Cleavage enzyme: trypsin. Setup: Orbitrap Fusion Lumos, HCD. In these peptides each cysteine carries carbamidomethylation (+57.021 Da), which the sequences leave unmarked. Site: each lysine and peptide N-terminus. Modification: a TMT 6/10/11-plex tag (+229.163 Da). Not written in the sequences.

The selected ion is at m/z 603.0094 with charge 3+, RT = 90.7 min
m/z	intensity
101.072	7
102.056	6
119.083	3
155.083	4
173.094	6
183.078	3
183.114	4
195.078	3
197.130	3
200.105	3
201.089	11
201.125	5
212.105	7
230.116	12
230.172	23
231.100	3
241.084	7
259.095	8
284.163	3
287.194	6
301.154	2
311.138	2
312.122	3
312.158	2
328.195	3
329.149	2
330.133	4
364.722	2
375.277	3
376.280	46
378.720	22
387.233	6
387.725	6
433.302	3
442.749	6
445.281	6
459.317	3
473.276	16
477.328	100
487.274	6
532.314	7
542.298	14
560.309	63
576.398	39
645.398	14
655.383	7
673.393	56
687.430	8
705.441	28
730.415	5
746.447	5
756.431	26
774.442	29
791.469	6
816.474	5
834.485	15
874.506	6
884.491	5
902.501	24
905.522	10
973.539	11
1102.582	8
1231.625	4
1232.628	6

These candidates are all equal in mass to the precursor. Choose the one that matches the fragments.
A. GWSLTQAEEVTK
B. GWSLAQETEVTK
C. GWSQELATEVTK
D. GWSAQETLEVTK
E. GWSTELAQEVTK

Choose A, GWSLTQAEEVTK. Match counts for b and y ions: 15 for A, 10 for B, 9 for C, 9 for D and 9 for E.

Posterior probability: 0.99
Fragment annotation: 477.328: y2; 560.309: b3; 673.393: b4; 376.280: y1; 576.398: y3; 774.442: b5; 705.441: y4; 756.431: b5-H2O; 902.501: b6; 230.172: tag ion; 473.276: b2; 834.485: y5; 645.398: a4; 542.298: b3-H2O; 230.116: TQ internal; 973.539: b7; 201.089: AE internal; 905.522: y6; 259.095: EE internal; 687.430: y4-H2O; 1102.582: b8; 101.072: Imm-Q; 532.314: a3; 212.105: TQ-H2O internal; 655.383: b4-H2O; 241.084: EE-H2O internal; 287.194: b1; 445.281: a2; 173.094: AE-CO internal; 102.056: Imm-E; 874.506: a6; 1232.628: b9 13C; 884.491: b6-H2O; 201.125: SL internal; 816.474: y5-H2O; 746.447: a5; 1231.625: b9; 330.133: AEE internal; 183.114: SL-H2O internal; 312.122: AEE-H2O internal; 231.100: EE-CO internal; 459.317: y2-H2O; 200.105: QA internal; 183.078: AE-H2O internal; 329.149: QAE internal; 301.154: TQA internal; 311.138: QAE-H2O internal